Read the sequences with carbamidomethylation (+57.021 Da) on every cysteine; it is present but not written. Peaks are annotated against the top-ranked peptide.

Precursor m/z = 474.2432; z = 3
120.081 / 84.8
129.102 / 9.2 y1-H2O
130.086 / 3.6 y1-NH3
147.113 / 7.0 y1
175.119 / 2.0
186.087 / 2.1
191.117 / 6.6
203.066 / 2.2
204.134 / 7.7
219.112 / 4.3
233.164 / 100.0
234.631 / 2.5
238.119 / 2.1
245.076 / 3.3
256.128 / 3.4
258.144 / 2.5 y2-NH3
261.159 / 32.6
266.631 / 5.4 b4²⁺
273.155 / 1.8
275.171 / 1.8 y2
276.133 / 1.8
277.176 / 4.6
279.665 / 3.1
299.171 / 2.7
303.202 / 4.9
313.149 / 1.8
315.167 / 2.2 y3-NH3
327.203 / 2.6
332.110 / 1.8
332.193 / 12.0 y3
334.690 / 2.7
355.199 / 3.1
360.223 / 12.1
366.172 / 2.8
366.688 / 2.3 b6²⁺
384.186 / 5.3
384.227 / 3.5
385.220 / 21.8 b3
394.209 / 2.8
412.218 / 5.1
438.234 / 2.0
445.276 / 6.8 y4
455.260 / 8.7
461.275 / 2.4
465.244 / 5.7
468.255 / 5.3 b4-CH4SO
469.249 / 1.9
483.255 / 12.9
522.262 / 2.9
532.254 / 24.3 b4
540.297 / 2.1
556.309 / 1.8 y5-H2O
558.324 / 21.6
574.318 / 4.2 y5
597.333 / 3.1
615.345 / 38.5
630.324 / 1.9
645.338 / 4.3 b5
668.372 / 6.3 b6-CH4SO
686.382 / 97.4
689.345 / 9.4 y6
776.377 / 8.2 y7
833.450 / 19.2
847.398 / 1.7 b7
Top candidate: RLDM(+15.99)LSDELGQK
Confidence in the match: confident
Lower-ranked matches: -
Elemental formula: C58H101N17O22S
Theoretical neutral mass: 1419.7028 Da
Precursor mass error: +3.5 ppm
Backbone bonds with an ion: 9 of 11
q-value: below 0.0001
Neutral mass: 1419.708 Da

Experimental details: The enzyme used for digestion was trypsin. Acquired on Q Exactive with HCD.